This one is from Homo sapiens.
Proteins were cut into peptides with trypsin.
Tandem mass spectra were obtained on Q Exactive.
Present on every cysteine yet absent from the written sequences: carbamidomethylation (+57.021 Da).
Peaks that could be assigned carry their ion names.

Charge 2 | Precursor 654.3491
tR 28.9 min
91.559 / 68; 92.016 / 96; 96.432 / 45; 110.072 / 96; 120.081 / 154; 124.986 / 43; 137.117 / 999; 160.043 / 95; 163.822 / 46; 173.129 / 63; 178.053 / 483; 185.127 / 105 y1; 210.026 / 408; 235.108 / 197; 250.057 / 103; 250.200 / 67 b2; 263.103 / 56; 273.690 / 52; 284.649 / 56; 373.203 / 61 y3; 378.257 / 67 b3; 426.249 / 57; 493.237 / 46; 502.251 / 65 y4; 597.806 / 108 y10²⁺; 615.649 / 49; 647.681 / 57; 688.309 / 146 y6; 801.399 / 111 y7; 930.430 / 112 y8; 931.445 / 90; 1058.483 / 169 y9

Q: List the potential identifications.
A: {"IK[+8.0142]QELGEESTR[+10.0083]": "99%"}

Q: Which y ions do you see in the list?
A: y1, y3, y4, y6, y7, y8, y9 and y10.